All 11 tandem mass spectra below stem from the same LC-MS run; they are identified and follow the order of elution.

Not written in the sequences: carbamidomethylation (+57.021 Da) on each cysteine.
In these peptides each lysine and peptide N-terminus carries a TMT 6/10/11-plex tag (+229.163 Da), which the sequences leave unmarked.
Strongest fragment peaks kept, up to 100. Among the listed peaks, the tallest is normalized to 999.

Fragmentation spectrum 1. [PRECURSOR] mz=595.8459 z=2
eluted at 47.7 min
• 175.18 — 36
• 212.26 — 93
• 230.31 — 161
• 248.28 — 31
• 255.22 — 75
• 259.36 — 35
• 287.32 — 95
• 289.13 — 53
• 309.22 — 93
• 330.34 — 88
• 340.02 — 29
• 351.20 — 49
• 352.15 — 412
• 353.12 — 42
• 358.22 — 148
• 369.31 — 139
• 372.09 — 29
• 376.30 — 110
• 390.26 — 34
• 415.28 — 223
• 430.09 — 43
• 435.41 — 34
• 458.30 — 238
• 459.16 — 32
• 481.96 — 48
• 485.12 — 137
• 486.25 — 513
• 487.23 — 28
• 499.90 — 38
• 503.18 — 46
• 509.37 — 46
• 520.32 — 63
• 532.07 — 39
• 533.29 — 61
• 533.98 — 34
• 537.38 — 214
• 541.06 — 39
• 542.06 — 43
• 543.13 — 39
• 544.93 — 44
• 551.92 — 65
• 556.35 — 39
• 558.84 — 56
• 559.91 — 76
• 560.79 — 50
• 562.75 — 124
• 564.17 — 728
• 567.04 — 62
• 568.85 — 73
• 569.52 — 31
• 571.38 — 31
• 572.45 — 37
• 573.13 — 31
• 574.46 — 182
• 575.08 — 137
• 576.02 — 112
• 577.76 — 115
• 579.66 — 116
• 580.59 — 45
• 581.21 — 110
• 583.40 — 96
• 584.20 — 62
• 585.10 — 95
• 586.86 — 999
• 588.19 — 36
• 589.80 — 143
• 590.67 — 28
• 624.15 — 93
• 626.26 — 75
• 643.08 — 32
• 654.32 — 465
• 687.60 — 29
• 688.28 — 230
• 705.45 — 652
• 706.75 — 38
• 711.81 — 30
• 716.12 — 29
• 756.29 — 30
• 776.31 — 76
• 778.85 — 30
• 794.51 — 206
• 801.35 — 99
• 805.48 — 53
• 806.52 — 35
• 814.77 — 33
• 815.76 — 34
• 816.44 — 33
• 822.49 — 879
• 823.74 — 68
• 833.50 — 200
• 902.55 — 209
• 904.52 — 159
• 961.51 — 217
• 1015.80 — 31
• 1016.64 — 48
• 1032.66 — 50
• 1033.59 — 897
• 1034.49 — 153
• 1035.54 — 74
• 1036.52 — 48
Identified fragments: y1 = 175.18, y3 = 369.31, y5 = 537.38, y7 = 705.45, y9 = 833.50, y10 = 904.52, b1 = 287.32, b2 = 358.22, b3 = 415.28, b4 = 486.25, b5 = 583.40, b6 = 654.32, b8 = 822.49, b10 = 1016.64, y3-18 = 351.20, y5-17 = 520.32, y9-17 = 816.44, a2 = 330.34, a4 = 458.30, a8 = 794.51, precursor-18^2+ = 586.86, b4 isotope = 487.23
Best hit: GAGAPAPAPPR
Match confidence: 0.99
Runners-up: none found
Monoisotopic mass: 1189.6770 Da
Matched intensity: 44%
Bonds covered: 8 of 10

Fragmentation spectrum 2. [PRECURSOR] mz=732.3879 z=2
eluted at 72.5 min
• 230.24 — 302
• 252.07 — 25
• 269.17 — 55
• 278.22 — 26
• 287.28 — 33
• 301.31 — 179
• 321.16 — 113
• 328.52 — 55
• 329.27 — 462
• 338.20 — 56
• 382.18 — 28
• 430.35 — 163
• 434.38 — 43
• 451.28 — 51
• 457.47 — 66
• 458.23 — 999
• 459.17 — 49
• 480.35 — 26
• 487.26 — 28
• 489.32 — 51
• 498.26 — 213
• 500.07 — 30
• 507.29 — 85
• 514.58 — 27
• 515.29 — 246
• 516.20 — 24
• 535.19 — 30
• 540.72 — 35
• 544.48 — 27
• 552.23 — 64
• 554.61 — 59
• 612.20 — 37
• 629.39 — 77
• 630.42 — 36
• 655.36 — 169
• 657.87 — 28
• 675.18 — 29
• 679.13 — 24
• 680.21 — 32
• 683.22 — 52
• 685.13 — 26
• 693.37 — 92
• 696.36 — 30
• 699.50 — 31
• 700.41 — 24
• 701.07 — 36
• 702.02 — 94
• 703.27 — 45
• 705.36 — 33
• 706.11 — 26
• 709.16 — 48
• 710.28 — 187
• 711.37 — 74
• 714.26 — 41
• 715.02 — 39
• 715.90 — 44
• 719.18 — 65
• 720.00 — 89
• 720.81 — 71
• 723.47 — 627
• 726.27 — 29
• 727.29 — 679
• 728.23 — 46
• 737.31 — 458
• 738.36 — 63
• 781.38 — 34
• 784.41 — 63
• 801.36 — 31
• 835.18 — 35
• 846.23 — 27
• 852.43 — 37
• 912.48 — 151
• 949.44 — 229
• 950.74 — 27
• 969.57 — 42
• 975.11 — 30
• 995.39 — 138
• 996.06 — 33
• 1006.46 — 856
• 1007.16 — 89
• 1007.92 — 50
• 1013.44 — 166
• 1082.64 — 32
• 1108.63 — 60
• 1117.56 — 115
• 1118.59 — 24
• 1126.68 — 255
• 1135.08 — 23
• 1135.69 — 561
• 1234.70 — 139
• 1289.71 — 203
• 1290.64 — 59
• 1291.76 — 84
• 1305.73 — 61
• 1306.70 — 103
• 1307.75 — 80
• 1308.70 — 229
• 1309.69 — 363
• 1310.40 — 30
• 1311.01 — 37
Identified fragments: y2 = 338.20, y3 = 451.28, y4 = 552.23, y6 = 737.31, y7 = 852.43, y8 = 949.44, y9 = 1006.46, y10 = 1135.69, b1 = 329.27, b2 = 458.23, b3 = 515.29, b5 = 727.29, b6 = 784.41, b7 = 912.48, b8 = 1013.44, b9 = 1126.68, b10 = 1289.71, y2-17 = 321.16, y10-18 = 1117.56, b3-17 = 498.26, b8-18 = 995.39, b9-18 = 1108.63, a1 = 301.31, a2 = 430.35, a3 = 487.26, precursor-18^2+ = 723.47, b2 isotope = 459.17, b3 isotope = 516.20, b5 isotope = 728.23, y6 isotope = 738.36, b10 isotope = 1290.64
Best hit: VEGPDGQTIYR
Match confidence: 0.99
Runners-up: none found
Monoisotopic mass: 1462.7619 Da
Matched intensity: 64%
Bonds covered: 10 of 10

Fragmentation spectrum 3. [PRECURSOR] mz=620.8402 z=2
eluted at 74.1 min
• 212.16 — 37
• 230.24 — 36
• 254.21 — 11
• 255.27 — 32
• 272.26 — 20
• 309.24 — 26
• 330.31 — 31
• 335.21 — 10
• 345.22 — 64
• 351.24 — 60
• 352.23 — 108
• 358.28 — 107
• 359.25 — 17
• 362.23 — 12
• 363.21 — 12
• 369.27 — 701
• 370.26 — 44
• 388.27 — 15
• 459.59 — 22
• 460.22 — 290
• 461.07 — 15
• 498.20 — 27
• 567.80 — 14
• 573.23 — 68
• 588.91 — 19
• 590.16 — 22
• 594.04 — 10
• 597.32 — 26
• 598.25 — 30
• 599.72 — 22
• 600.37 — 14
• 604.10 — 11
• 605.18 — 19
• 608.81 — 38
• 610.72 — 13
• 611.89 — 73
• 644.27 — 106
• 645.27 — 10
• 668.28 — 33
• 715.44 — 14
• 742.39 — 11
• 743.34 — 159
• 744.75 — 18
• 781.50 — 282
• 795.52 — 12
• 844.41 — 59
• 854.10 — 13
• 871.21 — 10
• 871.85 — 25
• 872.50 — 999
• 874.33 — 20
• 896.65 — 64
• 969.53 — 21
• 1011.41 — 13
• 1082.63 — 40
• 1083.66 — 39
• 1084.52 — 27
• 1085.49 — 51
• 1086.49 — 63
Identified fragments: y2 = 272.26, y3 = 369.27, y4 = 498.20, y5 = 597.32, y6 = 668.28, y7 = 781.50, y8 = 896.65, b1 = 345.22, b2 = 460.22, b3 = 573.23, b4 = 644.27, b5 = 743.34, b6 = 872.50, b7 = 969.53, y2-17 = 255.27, y3-18 = 351.24, y3-17 = 352.23, a6 = 844.41, precursor-18^2+ = 611.89, y3 isotope = 370.26, b2 isotope = 461.07, b4 isotope = 645.27
Best hit: DDLAVEPPR
Match confidence: 0.99
Runners-up: none found
Monoisotopic mass: 1239.6662 Da
Matched intensity: 78%
Bonds covered: 7 of 8

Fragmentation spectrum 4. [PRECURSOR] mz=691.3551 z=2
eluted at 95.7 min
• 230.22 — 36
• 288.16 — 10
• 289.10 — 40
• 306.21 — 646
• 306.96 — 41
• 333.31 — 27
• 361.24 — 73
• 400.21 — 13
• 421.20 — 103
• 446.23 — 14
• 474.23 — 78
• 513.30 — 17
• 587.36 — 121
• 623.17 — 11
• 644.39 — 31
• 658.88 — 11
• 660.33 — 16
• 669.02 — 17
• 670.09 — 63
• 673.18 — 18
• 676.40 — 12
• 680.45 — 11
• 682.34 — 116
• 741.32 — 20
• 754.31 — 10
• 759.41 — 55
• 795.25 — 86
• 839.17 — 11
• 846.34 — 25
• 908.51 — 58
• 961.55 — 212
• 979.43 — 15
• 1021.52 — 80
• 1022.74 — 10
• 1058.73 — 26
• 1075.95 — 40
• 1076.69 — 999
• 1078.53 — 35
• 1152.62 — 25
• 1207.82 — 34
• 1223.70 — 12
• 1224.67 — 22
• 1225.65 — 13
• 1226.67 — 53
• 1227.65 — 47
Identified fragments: y2 = 306.21, y3 = 421.20, y7 = 795.25, y8 = 908.51, y9 = 1021.52, b1 = 361.24, b2 = 474.23, b3 = 587.36, b5 = 759.41, b6 = 846.34, b7 = 961.55, b8 = 1076.69, b9 = 1207.82, y2-17 = 289.10, b5-18 = 741.32, b8-18 = 1058.73, a1 = 333.31, precursor-18^2+ = 682.34
Best hit: MLLTASDDMR
Match confidence: 0.99
Runners-up: none found
Monoisotopic mass: 1380.6944 Da
Matched intensity: 82%
Bonds covered: 8 of 9

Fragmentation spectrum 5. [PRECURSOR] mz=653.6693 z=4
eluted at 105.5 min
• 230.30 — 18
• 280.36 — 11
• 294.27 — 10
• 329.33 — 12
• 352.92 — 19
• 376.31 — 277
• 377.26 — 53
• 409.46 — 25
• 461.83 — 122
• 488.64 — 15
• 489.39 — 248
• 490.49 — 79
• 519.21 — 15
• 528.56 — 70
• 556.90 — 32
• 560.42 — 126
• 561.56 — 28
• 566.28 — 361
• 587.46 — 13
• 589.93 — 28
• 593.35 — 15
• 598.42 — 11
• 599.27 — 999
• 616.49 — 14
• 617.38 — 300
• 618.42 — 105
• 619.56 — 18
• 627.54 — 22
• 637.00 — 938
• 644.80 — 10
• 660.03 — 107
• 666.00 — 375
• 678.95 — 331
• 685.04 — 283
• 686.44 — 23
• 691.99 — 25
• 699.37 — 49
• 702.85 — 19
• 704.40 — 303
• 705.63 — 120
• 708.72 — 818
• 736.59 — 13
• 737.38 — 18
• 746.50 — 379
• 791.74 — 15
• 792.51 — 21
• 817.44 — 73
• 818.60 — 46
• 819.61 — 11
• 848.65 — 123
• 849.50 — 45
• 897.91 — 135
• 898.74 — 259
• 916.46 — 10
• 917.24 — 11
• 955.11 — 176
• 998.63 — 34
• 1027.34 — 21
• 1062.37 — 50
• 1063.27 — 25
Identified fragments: y1 = 376.31, y2 = 489.39, y3 = 560.42, y4 = 617.38, y5 = 704.40, y6 = 817.44, y6^2+ = 409.46, b6^2+ = 691.99, b9^2+ = 848.65, b9^3+ = 566.28, b10^2+ = 897.91, b11^2+ = 955.11, b11^3+ = 637.00, b12^2+ = 998.63, b12^3+ = 666.00, b13^3+ = 685.04, b14^2+ = 1062.37, b14^3+ = 708.72, b15^3+ = 746.50, y5-18 = 686.44, b10^3+ or y4-18 = 599.27, b12-18^3+ or b12-17^3+ = 660.03, y1 isotope = 377.26, y2 isotope = 490.49, y3 isotope = 561.56, y4 isotope = 618.42, y6 isotope = 818.60
Best hit: KPPKEDSLLVISGALK
Match confidence: 0.99
Runners-up: none found
Monoisotopic mass: 2610.6495 Da
Matched intensity: 82%
Bonds covered: 8 of 15

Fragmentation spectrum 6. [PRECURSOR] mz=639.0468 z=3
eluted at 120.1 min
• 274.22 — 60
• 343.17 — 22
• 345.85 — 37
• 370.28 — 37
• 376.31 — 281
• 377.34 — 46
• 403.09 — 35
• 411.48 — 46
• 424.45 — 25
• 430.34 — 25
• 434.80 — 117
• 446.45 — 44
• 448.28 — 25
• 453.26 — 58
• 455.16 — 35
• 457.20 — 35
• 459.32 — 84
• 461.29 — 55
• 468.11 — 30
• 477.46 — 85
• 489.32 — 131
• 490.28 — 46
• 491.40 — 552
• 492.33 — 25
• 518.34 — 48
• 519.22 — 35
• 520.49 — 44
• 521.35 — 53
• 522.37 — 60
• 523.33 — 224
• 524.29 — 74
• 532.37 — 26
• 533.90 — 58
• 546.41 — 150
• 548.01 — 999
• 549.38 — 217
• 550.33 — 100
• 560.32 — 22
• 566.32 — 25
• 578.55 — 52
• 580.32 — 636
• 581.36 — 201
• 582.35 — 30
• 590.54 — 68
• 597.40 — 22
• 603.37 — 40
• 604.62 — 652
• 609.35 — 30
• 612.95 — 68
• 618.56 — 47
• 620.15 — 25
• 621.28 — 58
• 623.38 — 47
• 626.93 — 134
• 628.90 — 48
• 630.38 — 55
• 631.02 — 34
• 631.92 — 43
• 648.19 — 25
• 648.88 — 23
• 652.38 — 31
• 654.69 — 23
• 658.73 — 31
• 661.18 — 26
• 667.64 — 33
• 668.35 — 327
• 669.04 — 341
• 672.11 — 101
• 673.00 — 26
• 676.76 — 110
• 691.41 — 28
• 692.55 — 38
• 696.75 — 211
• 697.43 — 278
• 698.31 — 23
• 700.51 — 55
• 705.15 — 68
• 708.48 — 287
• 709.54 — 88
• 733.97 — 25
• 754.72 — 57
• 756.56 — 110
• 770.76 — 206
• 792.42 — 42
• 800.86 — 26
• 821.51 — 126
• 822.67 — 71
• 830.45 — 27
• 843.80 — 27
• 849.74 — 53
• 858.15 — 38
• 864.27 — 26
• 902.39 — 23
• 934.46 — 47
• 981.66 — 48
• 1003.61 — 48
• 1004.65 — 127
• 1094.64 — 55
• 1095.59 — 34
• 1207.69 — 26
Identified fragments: y1 = 376.31, y2 = 523.33, y3 = 580.32, y4 = 708.48, y5 = 821.51, b5^2+ = 434.80, b6^2+ = 491.40, b7 = 1094.64, b7^2+ = 548.01, b8 = 1207.69, b8^2+ = 604.62, b9^2+ = 668.35, b10^2+ = 696.75, b11^2+ = 770.76, y4-17 = 691.41, y1 isotope = 377.34, y3 isotope = 581.36, y5 isotope = 822.67, b7 isotope = 1095.59
Best hit: MHIQEIIIQGFK
Match confidence: 0.99
Runners-up: none found
Monoisotopic mass: 1914.1167 Da
Matched intensity: 52%
Bonds covered: 7 of 11

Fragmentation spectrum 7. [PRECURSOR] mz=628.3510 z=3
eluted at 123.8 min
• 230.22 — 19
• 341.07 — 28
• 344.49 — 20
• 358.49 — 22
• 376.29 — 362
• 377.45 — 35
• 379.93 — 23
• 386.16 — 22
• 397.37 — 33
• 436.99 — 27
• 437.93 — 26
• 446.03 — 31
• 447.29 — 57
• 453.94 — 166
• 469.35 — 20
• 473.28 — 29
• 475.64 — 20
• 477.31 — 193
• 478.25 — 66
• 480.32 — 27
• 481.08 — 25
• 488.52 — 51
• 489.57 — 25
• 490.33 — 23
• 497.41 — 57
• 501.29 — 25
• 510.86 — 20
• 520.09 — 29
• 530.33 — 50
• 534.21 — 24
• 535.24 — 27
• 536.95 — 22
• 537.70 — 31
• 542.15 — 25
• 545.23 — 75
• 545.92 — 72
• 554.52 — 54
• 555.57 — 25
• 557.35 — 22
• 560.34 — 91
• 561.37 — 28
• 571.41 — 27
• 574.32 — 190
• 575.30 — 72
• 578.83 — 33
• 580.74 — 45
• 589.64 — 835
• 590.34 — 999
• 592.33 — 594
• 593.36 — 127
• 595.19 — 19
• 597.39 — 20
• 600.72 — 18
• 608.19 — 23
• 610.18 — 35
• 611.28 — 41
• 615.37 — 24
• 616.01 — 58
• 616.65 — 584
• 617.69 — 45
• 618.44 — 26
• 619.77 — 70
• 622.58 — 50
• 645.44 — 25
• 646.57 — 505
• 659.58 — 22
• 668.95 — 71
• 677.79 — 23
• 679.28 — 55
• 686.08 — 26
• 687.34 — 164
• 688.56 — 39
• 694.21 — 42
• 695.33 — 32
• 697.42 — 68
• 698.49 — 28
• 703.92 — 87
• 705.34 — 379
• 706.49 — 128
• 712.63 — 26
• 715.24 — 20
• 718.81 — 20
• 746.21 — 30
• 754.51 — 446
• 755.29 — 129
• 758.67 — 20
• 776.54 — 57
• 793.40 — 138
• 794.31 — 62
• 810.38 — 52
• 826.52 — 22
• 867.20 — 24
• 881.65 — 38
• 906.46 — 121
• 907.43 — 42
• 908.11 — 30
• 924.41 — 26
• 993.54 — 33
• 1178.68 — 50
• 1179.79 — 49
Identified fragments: y1 = 376.29, y2 = 477.31, y3 = 592.33, y4 = 705.34, y5 = 776.54, y10^2+ = 668.95, y11^2+ = 697.42, b5 = 793.40, b6 = 906.46, b6^2+ = 453.94, b7 = 993.54, b9 = 1178.68, b9^2+ = 589.64, b10^2+ = 646.57, b11^2+ = 703.92, b12^2+ = 754.51, y3-18 = 574.32, y4-18 = 687.34, y1 isotope = 377.45, y2 isotope = 478.25, y3 isotope = 593.36, y4 isotope = 706.49, b5 isotope = 794.31, b6 isotope = 907.43
Best hit: EMGFVISNAIDTK
Match confidence: 0.99
Runners-up: none found
Monoisotopic mass: 1882.0276 Da
Matched intensity: 54%
Bonds covered: 10 of 12

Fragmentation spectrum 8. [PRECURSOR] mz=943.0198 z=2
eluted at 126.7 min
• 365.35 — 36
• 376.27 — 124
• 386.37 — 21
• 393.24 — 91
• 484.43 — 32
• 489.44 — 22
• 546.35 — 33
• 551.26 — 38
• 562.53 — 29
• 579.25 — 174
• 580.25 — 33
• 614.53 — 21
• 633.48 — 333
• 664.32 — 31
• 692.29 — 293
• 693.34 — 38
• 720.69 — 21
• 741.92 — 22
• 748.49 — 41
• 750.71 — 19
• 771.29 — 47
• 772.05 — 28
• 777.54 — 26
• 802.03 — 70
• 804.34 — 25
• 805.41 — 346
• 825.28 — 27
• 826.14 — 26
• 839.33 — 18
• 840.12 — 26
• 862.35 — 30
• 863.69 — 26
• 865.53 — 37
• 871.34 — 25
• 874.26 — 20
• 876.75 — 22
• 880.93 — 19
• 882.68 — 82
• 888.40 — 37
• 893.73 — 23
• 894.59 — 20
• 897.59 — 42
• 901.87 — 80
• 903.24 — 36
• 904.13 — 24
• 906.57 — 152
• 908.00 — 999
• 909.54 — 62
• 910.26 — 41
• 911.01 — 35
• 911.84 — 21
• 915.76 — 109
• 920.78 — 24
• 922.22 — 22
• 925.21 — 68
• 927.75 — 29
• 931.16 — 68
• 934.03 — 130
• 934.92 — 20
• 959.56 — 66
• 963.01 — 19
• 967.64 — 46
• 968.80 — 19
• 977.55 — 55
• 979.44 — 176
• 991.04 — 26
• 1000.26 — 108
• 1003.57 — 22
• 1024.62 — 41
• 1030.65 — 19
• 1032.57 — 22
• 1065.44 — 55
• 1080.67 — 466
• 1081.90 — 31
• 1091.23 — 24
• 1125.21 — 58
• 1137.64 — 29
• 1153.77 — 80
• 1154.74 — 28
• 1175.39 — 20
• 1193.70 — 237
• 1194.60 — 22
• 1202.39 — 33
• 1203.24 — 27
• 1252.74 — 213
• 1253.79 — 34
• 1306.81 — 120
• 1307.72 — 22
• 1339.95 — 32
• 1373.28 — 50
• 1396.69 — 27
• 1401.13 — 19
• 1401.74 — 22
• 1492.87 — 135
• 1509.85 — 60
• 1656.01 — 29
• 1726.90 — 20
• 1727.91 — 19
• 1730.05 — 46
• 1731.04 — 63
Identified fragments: y1 = 376.27, y2 = 489.44, y3 = 546.35, y4 = 633.48, y5 = 748.49, y7 = 979.44, y8 = 1080.67, y9 = 1193.70, y10 = 1306.81, y11 = 1492.87, b1 = 393.24, b2 = 579.25, b3 = 692.29, b4 = 805.41, b5 = 906.57, b6 = 977.55, b7 = 1137.64, b8 = 1252.74, b10 = 1396.69, b11 = 1509.85, b5-18 = 888.40, b6-18 = 959.56, a1 = 365.35, a2 = 551.26, a3 = 664.32, a4 = 777.54, precursor-18^2+ = 934.03, b2 isotope = 580.25, b3 isotope = 693.34, y9 isotope = 1194.60, b8 isotope = 1253.79, y10 isotope = 1307.72
Best hit: YWLITACDSGIK
Match confidence: 0.99
Runners-up: none found
Monoisotopic mass: 1884.0221 Da
Matched intensity: 52%
Bonds covered: 11 of 11

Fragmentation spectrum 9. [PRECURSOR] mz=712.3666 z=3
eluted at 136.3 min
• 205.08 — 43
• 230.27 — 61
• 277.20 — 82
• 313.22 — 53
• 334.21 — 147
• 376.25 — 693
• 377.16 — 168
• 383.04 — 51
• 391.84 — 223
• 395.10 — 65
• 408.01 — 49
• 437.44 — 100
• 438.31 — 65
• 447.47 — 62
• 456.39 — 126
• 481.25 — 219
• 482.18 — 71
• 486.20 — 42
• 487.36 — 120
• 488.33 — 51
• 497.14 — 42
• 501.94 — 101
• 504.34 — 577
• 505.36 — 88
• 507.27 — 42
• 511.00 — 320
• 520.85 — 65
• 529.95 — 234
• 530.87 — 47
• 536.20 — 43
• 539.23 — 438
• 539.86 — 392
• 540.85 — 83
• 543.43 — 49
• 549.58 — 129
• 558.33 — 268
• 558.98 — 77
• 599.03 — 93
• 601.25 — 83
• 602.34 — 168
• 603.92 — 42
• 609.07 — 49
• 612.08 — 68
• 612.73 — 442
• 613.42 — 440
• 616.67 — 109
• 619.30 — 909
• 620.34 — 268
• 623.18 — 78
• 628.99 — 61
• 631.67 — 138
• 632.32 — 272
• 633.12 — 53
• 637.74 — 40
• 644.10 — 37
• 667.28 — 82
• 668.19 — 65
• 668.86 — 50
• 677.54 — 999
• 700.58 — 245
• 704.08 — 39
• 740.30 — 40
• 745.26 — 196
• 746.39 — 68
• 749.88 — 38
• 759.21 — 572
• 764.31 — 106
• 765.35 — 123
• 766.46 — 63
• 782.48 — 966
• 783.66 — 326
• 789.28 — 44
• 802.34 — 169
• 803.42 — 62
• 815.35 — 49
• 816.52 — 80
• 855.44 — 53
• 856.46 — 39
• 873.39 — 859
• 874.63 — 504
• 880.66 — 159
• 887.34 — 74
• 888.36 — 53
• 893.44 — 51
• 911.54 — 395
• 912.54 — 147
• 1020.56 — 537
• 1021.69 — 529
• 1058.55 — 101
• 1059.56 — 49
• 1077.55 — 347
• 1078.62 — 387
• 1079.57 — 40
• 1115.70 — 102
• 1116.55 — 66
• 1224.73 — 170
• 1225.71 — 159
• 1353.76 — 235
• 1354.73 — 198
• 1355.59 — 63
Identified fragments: y1 = 376.25, y2 = 504.34, y3 = 619.30, y4 = 782.48, y4^2+ = 391.84, y5 = 911.54, y5^2+ = 456.39, y6 = 1058.55, y6^2+ = 529.95, y7 = 1115.70, y7^2+ = 558.33, y8^2+ = 631.67, y9^2+ = 667.28, b3 = 632.32, b5 = 802.34, b6 = 873.39, b6^2+ = 437.44, b7 = 1020.56, b7^2+ = 511.00, b8 = 1077.55, b8^2+ = 539.23, b9 = 1224.73, b9^2+ = 612.73, b10 = 1353.76, b10^2+ = 677.54, b11^2+ = 759.21, b12^2+ = 816.52, b13^2+ = 880.66, y2-17 = 487.36, y3-17 = 602.34, y4-17 = 765.35, y5-18 = 893.44, b6-18 = 855.44, b7-18^2+ = 501.94, b9-18^2+ = 603.92, b11-18^2+ = 749.88, y1 isotope = 377.16, y2-17 isotope = 488.33, y2 isotope = 505.36, y3 isotope = 620.34, b3 isotope = 633.12, y4-17 isotope = 766.46, y4 isotope = 783.66, b5 isotope = 803.42, y5 isotope = 912.54, y7 isotope = 1116.55, b9 isotope = 1225.71, b10 isotope = 1354.73
Best hit: LCELGAFGFEYDQK
Match confidence: 0.99
Runners-up: none found
Monoisotopic mass: 2134.0811 Da
Matched intensity: 69%
Bonds covered: 10 of 13

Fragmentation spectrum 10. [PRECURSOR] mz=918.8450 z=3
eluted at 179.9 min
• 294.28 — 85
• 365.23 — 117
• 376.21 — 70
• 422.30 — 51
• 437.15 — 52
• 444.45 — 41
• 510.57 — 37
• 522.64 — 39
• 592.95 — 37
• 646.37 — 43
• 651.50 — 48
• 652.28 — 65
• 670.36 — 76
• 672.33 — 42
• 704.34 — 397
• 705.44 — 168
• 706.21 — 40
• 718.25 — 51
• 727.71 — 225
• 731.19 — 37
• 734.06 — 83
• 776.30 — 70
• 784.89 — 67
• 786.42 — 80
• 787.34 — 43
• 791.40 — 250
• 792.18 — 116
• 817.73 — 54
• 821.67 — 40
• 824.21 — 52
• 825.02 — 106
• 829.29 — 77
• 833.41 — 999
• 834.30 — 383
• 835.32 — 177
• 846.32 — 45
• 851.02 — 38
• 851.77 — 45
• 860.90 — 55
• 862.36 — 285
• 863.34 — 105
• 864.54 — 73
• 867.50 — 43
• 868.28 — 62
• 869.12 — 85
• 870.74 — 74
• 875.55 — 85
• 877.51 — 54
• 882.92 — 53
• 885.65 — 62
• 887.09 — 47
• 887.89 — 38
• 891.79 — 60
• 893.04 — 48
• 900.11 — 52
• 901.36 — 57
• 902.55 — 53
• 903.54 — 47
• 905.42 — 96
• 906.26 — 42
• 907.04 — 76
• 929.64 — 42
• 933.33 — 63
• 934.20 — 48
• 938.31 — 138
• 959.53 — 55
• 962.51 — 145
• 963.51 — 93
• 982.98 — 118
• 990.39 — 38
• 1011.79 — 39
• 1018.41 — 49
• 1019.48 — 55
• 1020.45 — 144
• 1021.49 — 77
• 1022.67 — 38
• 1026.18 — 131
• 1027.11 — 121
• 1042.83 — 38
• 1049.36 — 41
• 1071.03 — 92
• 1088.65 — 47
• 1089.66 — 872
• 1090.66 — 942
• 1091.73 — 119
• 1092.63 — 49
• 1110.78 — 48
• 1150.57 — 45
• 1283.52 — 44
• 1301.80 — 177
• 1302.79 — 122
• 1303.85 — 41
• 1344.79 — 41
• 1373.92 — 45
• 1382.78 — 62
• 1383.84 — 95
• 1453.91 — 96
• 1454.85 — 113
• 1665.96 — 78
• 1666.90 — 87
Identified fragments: y3 = 437.15, y6 = 704.34, y7 = 791.40, y8 = 862.36, y9 = 933.33, y10 = 1020.45, y13 = 1301.80, y13^2+ = 651.50, y16^2+ = 784.89, y17 = 1665.96, y17^2+ = 833.41, y18^2+ = 869.12, b6 = 905.42, b8 = 1089.66, b11 = 1382.78, b12 = 1453.91, b18^2+ = 982.98, b19^2+ = 1026.18, b17-18^2+ = 938.31, b12^2+ or y15-18^2+ = 727.71, y6 isotope = 705.44, y8 isotope = 863.34, b6 isotope = 906.26, y9 isotope = 934.20, y10 isotope = 1021.49, y13 isotope = 1302.79, y17 isotope = 1666.90
Best hit: WLATFGLAPPVAPLASAASPGLDFR
Match confidence: 0.99
Runners-up: none found
Monoisotopic mass: 2753.5108 Da
Matched intensity: 47%
Bonds covered: 12 of 24

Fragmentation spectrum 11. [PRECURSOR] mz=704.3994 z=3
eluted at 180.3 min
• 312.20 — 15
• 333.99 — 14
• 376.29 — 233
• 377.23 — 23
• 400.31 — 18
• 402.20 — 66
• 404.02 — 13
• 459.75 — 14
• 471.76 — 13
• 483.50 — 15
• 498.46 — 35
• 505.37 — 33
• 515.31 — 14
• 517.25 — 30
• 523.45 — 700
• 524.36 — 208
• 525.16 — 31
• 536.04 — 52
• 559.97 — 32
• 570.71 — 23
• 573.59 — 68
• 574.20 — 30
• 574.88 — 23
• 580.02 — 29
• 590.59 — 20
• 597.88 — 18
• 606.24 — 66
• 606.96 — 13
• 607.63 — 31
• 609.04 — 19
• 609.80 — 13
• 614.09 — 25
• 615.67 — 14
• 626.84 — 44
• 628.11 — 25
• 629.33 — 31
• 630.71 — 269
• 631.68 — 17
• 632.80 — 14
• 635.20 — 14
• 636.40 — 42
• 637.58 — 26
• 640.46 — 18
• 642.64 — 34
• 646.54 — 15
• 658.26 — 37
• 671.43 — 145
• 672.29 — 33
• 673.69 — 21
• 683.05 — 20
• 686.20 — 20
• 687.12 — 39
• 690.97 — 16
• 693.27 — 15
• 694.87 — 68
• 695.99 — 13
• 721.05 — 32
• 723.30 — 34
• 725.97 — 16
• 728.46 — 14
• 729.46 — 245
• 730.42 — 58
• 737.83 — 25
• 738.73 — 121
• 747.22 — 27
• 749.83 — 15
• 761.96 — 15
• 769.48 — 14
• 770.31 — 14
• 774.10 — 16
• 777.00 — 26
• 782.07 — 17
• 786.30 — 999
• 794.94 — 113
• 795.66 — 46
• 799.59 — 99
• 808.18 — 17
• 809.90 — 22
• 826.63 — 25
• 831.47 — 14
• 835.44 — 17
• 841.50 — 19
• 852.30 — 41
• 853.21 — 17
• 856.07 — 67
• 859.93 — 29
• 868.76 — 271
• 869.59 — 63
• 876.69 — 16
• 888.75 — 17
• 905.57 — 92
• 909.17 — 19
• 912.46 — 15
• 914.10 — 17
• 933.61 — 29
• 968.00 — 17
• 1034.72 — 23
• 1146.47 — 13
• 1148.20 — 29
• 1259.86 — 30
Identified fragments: y1 = 376.29, y2 = 523.45, y3 = 636.40, b5 = 629.33, b9^2+ = 517.25, b11 = 1259.86, b11^2+ = 630.71, b12^2+ = 694.87, b13^2+ = 738.73, b14^2+ = 794.94, b15^2+ = 868.76, y2-18 = 505.37, b13-18^2+ = 729.46, b14-18^2+ = 786.30, y1 isotope = 377.23, y2 isotope = 524.36
Best hit: GLTGAAMSDIIESLFK
Match confidence: 0.99
Runners-up: none found
Monoisotopic mass: 2110.1750 Da
Matched intensity: 59%
Bonds covered: 7 of 15

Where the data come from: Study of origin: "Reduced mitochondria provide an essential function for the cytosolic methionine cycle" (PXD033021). This one is from Paratrimastix pyriformis. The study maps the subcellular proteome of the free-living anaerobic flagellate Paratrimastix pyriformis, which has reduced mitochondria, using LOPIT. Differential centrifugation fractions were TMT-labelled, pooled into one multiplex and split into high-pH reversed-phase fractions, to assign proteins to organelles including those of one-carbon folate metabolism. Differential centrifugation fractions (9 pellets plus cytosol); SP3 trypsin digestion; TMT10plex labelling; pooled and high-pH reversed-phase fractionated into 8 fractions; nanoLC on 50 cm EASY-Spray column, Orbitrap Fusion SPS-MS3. Sample conditions: material: cells; tmt channels: differential centrifugation subcellular fractions (LOPIT). The proteins underwent trypsin digestion. Precursors were fragmented using CID; instrument: Orbitrap Fusion. Fragment masses are of low resolution, good to about 0.5 m/z.